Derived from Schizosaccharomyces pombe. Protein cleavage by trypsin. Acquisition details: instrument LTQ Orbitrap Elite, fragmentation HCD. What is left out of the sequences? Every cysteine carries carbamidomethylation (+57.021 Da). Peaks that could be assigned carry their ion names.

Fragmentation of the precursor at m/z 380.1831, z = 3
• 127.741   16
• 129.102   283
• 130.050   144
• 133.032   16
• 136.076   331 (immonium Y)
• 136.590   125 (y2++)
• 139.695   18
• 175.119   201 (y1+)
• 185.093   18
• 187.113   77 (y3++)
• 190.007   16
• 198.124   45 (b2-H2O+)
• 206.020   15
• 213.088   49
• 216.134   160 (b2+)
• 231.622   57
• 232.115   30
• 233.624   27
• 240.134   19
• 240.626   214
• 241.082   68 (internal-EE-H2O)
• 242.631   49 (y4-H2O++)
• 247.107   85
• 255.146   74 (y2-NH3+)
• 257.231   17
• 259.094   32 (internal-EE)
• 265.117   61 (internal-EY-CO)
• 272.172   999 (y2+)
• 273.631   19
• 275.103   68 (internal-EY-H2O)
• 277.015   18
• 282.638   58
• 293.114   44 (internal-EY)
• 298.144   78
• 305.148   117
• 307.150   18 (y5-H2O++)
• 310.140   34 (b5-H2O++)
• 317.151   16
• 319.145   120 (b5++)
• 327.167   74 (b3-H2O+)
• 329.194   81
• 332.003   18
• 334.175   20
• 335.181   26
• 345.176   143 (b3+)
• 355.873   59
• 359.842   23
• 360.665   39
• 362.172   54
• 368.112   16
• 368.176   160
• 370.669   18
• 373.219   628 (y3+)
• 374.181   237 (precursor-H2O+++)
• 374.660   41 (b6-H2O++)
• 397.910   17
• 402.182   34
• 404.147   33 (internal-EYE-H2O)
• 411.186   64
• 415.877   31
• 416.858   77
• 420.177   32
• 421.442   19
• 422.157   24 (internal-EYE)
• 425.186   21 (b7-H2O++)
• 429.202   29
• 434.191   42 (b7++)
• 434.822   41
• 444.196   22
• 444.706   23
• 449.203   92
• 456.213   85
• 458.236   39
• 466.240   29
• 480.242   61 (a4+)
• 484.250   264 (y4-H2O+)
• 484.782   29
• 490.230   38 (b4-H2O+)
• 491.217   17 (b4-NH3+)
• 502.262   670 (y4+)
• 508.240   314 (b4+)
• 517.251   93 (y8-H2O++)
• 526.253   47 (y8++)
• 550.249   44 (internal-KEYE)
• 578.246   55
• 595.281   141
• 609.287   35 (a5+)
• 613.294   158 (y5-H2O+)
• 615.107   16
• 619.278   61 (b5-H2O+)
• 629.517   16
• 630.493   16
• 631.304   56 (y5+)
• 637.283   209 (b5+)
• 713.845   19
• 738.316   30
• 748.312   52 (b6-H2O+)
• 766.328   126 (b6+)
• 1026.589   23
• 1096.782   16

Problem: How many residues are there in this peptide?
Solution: Length: 9 residues.

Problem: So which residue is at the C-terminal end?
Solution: R, arginine.

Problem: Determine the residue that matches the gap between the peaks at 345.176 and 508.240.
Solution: They sit 163.064 apart, and that matches tyrosine (Y) (residue mass 163.063).

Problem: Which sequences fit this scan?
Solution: SKEYEETPR
ID confidence: 99%

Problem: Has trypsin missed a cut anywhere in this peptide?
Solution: n = 1; after K2.

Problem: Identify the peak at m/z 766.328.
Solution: At m/z 766.328: b6+, corresponding to the first 6 residues (SKEYEE), charge 1+.

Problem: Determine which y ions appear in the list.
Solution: y1, y2, y3, y4, y5 and y8.

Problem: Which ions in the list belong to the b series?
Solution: b2, b3, b4, b5, b6 and b7.